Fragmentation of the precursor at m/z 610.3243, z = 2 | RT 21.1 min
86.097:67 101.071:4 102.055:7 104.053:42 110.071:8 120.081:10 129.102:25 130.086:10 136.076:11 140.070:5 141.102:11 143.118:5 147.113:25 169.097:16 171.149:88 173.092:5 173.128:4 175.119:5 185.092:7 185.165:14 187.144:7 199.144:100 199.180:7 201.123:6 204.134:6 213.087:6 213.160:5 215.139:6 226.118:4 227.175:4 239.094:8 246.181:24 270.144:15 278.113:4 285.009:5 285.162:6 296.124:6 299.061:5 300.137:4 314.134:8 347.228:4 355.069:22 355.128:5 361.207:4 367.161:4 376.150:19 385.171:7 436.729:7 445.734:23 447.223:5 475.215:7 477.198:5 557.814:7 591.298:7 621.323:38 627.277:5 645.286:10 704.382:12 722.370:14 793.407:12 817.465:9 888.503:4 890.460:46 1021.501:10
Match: ETTALIEDSIK
P(correct): 0.99
Could also be: none close
Chemical formula: C52H90N12O21; Error: -0.2 ppm; From protein: Methyl-accepting chemotaxis sensory transducer (Cthe_1498, A3DFJ7); Neutral mass: 1218.634 Da; Stretches of unproven order: E1-T3, E7-D8, S9-I10
Identified fragments: immonium L/I at 86.097 | a1 at 102.055 | y1-18 at 129.102 | y1-17 at 130.086 | y1 at 147.113 | b2-18 at 213.087 | b3-18 at 314.134 | y3 at 347.228 | b4-18 at 385.171 | y5 at 591.298 | y6 at 704.382 | y7 at 817.465 | y8 at 888.503

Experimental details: Sample conditions: organism: SEM1b microbial consortium (Ruminiclostridium thermocellum, Coprothermobacter proteolyticus, Methanothermobacter thermautotrophicus and others); material: cells from culture; medium: spruce cellulose medium; time: 13 h. Enzyme used for proteolysis: trypsin. Precursors were fragmented using HCD; instrument: Q Exactive.